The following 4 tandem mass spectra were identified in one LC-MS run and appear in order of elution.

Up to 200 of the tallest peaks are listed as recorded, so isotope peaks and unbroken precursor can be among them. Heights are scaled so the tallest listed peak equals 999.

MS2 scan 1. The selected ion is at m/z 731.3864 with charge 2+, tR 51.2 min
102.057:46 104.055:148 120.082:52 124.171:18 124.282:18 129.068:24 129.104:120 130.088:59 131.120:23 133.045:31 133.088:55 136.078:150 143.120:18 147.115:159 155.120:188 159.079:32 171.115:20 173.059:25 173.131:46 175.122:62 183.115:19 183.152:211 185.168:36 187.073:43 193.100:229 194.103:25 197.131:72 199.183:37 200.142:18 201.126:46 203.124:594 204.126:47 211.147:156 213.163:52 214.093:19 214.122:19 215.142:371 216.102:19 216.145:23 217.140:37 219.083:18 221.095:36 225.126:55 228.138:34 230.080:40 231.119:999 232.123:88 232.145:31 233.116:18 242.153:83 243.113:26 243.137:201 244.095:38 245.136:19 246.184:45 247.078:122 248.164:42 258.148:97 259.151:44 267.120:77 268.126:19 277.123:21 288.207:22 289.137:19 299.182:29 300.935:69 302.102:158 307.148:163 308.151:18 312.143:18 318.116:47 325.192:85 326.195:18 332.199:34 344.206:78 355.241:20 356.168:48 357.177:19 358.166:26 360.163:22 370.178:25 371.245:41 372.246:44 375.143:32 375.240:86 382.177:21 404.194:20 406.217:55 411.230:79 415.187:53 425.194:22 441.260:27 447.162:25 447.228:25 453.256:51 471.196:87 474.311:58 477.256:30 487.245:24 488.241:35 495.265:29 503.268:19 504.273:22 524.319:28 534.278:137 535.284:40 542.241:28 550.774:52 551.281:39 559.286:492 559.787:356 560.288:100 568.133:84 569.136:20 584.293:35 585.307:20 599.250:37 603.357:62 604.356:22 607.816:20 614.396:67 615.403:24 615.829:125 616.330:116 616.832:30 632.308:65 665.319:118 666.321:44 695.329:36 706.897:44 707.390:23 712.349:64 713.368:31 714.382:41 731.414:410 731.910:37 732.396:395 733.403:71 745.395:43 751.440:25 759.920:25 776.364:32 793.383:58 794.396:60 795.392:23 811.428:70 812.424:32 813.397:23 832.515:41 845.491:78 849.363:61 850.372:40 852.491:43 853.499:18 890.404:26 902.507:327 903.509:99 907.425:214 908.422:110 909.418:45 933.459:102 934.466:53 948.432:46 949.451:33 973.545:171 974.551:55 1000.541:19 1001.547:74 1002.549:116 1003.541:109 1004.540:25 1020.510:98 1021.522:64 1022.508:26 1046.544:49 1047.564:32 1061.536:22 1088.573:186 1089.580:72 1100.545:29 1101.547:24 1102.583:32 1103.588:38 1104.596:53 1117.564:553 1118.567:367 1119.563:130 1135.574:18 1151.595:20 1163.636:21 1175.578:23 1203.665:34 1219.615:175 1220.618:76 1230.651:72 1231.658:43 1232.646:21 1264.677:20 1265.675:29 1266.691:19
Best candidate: VMLPLNQMGAVC(cam)K picked at isotope +1 - confident
Cleavages seen: 11 of 12
Precursor neutral mass: 1460.758 Da (M+1 peak)
Stretches of unproven order: V1-M2
Peak labels:
147.115	y(1)
307.148	y(2)
406.217	y(3)
477.256	y(4)
534.278	y(5)
665.319	y(6)
793.383	y(7)
907.425	y(8)
1020.510	y(9)
1117.564	y(10)
559.286	y(10)²⁺
1230.651	y(11)
615.829	y(11)²⁺
231.119	b(2)
344.206	b(3)
441.260	b(4)
129.104	y(1)-H2O
130.088	y(1)-NH3
289.137	y(2)-H2O
890.404	y(8)-NH3
1100.545	y(10)-NH3
550.774	y(10)-NH3²⁺
203.124	a(2)
228.138	int. GAV
325.192	int. PLN
453.256	int. PLNQ
584.293	int. PLNQM
104.055	Imm-M
133.045	Imm-C(cam)
204.126	a(2) isotope
232.123	b(2) isotope
308.151	y(2) isotope
326.195	int. PLN isotope
535.284	y(5) isotope
551.281	y(10)-NH3²⁺ isotope
559.787	y(10)²⁺ isotope
560.288	y(10)²⁺ 2nd isotope
616.330	y(11)²⁺ isotope
616.832	y(11)²⁺ 2nd isotope
666.321	y(6) isotope
908.422	y(8) isotope
909.418	y(8) 2nd isotope
1021.522	y(9) isotope
1101.547	y(10)-NH3 isotope
1118.567	y(10) isotope
1119.563	y(10) 2nd isotope
1231.658	y(11) isotope

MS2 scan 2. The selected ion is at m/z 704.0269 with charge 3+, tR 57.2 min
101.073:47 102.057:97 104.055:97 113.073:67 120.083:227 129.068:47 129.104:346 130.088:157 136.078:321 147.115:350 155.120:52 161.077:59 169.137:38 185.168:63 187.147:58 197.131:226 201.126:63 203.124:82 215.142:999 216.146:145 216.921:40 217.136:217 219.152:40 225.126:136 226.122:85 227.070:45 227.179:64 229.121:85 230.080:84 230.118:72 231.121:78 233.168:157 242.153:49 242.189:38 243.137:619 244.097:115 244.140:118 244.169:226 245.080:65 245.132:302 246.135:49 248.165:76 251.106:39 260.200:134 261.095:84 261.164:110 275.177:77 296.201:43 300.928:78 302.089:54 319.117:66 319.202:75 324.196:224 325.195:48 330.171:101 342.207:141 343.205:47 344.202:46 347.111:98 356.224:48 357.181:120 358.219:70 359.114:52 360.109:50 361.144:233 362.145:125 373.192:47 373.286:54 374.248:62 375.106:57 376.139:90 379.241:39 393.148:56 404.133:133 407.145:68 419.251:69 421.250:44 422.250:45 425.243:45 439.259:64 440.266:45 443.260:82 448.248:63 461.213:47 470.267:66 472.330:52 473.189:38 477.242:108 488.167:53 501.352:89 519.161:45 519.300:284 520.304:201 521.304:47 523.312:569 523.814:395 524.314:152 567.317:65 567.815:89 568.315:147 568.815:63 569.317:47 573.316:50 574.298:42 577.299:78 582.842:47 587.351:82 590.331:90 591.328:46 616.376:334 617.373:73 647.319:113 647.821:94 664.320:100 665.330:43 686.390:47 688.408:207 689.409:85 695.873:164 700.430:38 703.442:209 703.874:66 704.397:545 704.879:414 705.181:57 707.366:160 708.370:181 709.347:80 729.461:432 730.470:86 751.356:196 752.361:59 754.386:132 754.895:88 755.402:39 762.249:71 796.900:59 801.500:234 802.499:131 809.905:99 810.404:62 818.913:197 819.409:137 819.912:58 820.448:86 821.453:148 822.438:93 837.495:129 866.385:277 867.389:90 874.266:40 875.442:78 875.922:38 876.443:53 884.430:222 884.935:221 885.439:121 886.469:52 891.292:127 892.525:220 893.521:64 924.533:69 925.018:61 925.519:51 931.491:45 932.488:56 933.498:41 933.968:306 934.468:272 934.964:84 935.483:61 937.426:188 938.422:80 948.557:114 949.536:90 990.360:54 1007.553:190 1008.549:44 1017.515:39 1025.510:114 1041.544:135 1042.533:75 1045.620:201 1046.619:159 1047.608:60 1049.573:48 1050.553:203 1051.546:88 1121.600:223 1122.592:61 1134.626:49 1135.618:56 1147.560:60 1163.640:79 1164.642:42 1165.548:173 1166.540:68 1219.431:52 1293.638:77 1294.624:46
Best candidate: EIVMETIKDLADSSEEATK picked at isotope +1 - confident
Cleavages seen: 15 of 18
Precursor neutral mass: 2109.059 Da (M+1 peak)
Stretches of unproven order: E1-I2, T6-I7, D9-L10
Peak labels:
147.115	y(1)
248.165	y(2)
319.202	y(3)
448.248	y(4)
577.299	y(5)
664.320	y(6)
751.356	y(7)
866.385	y(8)
937.426	y(9)
1165.548	y(11)
1293.638	y(12)
647.319	y(12)²⁺
754.386	y(14)²⁺
818.913	y(15)²⁺
884.430	y(16)²⁺
933.968	y(17)²⁺
243.137	b(2)
342.207	b(3)
129.104	y(1)-H2O
130.088	y(1)-NH3
809.905	y(15)-H2O²⁺
875.922	y(16)-NH3²⁺
225.126	b(2)-H2O
324.196	b(3)-H2O
1041.544	b(9)-H2O
1042.533	b(9)-NH3
102.057	a(1)
215.142	a(2)
362.145	int. MET
461.213	int. VMET
104.055	Imm-M
216.146	a(2) isotope
244.140	b(2) isotope
647.821	y(12)²⁺ isotope
752.361	y(7) isotope
810.404	y(15)-H2O²⁺ isotope
819.409	y(15)²⁺ isotope
819.912	y(15)²⁺ 2nd isotope
867.389	y(8) isotope
884.935	y(16)²⁺ isotope
885.439	y(16)²⁺ 2nd isotope
934.468	y(17)²⁺ isotope
934.964	y(17)²⁺ 2nd isotope
938.422	y(9) isotope

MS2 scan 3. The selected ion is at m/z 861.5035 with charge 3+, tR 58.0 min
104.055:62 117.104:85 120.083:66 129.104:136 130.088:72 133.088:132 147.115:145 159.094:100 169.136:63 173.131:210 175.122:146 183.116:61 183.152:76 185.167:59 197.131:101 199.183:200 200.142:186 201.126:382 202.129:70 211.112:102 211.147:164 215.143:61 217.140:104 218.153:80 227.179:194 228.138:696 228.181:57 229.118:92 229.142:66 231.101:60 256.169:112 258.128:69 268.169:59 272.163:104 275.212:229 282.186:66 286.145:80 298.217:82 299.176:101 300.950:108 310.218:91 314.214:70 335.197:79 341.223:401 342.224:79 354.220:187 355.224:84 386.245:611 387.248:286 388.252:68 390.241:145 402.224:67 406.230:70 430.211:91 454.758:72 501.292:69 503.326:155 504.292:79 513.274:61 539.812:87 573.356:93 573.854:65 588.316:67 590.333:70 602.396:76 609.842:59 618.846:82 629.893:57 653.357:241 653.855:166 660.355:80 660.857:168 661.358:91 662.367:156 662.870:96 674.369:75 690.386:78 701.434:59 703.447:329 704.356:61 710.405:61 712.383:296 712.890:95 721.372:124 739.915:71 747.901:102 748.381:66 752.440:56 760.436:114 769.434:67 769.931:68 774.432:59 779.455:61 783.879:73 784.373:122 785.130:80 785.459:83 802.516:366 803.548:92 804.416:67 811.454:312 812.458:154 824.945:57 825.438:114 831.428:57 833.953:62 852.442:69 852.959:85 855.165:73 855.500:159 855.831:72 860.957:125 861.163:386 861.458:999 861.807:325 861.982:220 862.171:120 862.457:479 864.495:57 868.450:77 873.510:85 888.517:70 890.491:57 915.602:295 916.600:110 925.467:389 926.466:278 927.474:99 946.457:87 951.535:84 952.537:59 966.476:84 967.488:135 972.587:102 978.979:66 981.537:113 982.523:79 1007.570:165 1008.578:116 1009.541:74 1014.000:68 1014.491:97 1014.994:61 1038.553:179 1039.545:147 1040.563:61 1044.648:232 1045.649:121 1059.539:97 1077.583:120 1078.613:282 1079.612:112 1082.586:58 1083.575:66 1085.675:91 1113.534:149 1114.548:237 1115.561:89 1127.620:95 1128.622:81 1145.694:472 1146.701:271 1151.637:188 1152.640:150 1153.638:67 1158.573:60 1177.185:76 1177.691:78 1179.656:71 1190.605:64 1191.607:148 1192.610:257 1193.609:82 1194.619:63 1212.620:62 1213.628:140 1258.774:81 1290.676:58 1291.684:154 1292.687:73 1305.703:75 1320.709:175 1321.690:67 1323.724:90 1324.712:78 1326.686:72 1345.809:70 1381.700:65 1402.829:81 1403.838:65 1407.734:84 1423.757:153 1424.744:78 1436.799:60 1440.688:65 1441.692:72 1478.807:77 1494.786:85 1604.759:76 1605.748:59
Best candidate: LDGAAQRVPVATGSLTELVTVLDKK picked at isotope +1 - confident
Cleavages seen: 20 of 24
Precursor neutral mass: 2581.489 Da (M+1 peak)
Stretches of unproven order: L1-D2, A4-R7
Peak labels:
147.115	y(1)
275.212	y(2)
390.241	y(3)
503.326	y(4)
602.396	y(5)
703.447	y(6)
802.516	y(7)
915.602	y(8)
1044.648	y(9)
1145.694	y(10)
573.356	y(10)²⁺
1258.774	y(11)
629.893	y(11)²⁺
1345.809	y(12)
1402.829	y(13)
752.440	y(14)²⁺
1177.185	y(23)²⁺
785.130	y(23)³⁺
229.118	b(2)
286.145	b(3)
712.383	b(7)
811.454	b(8)
406.230	b(8)²⁺
454.758	b(9)²⁺
1007.570	b(10)
504.292	b(10)²⁺
1078.613	b(11)
539.812	b(11)²⁺
1179.656	b(12)
590.333	b(12)²⁺
618.846	b(13)²⁺
1323.724	b(14)
662.367	b(14)²⁺
1436.799	b(15)
769.434	b(16)²⁺
833.953	b(17)²⁺
890.491	b(18)²⁺
129.104	y(1)-H2O
130.088	y(1)-NH3
779.455	y(15)-NH3²⁺
211.112	b(2)-H2O
609.842	b(13)-H2O²⁺
1305.703	b(14)-H2O
653.357	b(14)-H2O²⁺
760.436	b(16)-H2O²⁺
824.945	b(17)-H2O²⁺
825.438	b(17)-NH3²⁺
201.126	a(2)
855.165	precursor-H2O³⁺
855.500	precursor-NH3³⁺
268.169	int. PVA
272.163	int. VAT
314.214	int. LVT
513.274	int. PVATGS
202.129	a(2) isotope
573.854	y(10)²⁺ isotope
653.855	b(14)-H2O²⁺ isotope
662.870	b(14)²⁺ isotope
769.931	b(16)²⁺ isotope
785.459	y(23)³⁺ isotope
812.458	b(8) isotope
855.831	precursor-NH3³⁺ isotope
916.600	y(8) isotope
1008.578	b(10) isotope
1045.649	y(9) isotope
1079.612	b(11) isotope
1146.701	y(10) isotope
1177.691	y(23)²⁺ isotope
1403.838	y(13) isotope

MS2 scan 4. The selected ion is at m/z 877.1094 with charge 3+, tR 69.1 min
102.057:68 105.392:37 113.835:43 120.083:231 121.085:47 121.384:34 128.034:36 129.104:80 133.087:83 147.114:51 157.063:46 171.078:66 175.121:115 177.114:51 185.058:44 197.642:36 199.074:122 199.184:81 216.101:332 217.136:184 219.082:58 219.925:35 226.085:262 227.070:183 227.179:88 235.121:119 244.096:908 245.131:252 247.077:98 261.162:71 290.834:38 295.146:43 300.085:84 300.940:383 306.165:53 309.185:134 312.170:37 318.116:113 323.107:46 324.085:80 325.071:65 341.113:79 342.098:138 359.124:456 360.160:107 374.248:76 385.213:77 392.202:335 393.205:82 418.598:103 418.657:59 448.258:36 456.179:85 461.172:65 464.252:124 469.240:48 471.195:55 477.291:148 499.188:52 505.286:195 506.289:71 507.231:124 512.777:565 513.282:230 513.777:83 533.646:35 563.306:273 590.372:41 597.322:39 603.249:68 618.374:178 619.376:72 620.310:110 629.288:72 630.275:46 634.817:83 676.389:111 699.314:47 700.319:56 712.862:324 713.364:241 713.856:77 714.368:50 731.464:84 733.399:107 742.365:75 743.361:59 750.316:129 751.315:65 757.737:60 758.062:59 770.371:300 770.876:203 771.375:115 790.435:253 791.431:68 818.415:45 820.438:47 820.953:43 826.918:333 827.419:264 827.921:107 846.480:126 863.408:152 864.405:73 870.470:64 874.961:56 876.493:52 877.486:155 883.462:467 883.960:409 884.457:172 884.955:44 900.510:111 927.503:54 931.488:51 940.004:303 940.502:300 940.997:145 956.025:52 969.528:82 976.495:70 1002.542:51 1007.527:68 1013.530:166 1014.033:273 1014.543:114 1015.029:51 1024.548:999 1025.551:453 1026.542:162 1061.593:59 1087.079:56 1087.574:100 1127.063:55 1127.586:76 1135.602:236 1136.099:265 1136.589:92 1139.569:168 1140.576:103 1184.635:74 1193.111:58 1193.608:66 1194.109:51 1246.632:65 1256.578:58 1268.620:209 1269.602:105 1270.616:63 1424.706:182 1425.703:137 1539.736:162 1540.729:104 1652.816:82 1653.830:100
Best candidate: NEDPFFILLDGVEDPHNLGSIMR picked at isotope +1 - confident
Cleavages seen: 18 of 22
Precursor neutral mass: 2628.306 Da (M+1 peak)
Stretches of unproven order: N1-E2, G11-V12, G19-I21
Peak labels:
175.121	y(1)
306.165	y(2)
563.306	y(5)
676.389	y(6)
790.435	y(7)
927.503	y(8)
464.252	y(8)²⁺
1024.548	y(9)
512.777	y(9)²⁺
1139.569	y(10)
1268.620	y(11)
634.817	y(11)²⁺
1424.706	y(13)
712.862	y(13)²⁺
1539.736	y(14)
770.371	y(14)²⁺
1652.816	y(15)
826.918	y(15)²⁺
883.462	y(16)²⁺
940.004	y(17)²⁺
1013.530	y(18)²⁺
1087.079	y(19)²⁺
1135.602	y(20)²⁺
1193.111	y(21)²⁺
244.096	b(2)
359.124	b(3)
456.179	b(4)
603.249	b(5)
750.316	b(6)
863.408	b(7)
976.495	b(8)
245.131	y(4)-NH3²⁺
1007.527	y(9)-NH3
818.415	y(15)-NH3²⁺
874.961	y(16)-NH3²⁺
931.488	y(17)-NH3²⁺
226.085	b(2)-H2O
227.070	b(2)-NH3
341.113	b(3)-H2O
342.098	b(3)-NH3
216.101	a(2)
199.184	int. IL-CO
227.179	int. IL
235.121	int. PH
261.162	int. FI
295.146	int. FF
360.160	int. DPF
374.248	int. FIL
385.213	int. LDGV
392.202	int. PFF
505.286	int. PFFI
507.231	int. DPFF
618.374	int. PFFIL
731.464	int. PFFILL
102.057	Imm-E
120.083	Imm-F
121.085	Imm-F isotope
393.205	int. PFF isotope
506.289	int. PFFI isotope
513.282	y(9)²⁺ isotope
619.376	int. PFFIL isotope
713.364	y(13)²⁺ isotope
751.315	b(6) isotope
770.876	y(14)²⁺ isotope
771.375	y(14)²⁺ 2nd isotope
827.419	y(15)²⁺ isotope
827.921	y(15)²⁺ 2nd isotope
864.405	b(7) isotope
883.960	y(16)²⁺ isotope
884.457	y(16)²⁺ 2nd isotope
884.955	y(16)²⁺ 3rd isotope
940.502	y(17)²⁺ isotope
940.997	y(17)²⁺ 2nd isotope
1014.033	y(18)²⁺ isotope
1014.543	y(18)²⁺ 2nd isotope
1025.551	y(9) isotope
1087.574	y(19)²⁺ isotope
1136.099	y(20)²⁺ isotope
1140.576	y(10) isotope
1193.608	y(21)²⁺ isotope
1194.109	y(21)²⁺ 2nd isotope
1425.703	y(13) isotope
1540.729	y(14) isotope
1653.830	y(15) isotope

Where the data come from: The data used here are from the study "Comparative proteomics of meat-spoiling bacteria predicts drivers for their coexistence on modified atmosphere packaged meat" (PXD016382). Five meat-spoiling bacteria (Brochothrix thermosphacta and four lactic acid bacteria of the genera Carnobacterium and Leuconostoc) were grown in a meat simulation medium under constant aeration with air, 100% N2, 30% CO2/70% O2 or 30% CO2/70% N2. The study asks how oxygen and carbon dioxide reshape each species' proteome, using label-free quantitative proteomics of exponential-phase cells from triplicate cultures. Recorded for this sample: material: bacterial cells; medium: meat simulation medium; time: exponential growth phase. Protease: trypsin. The instrument was Q Exactive HF-X, and the fragmentation method was HCD.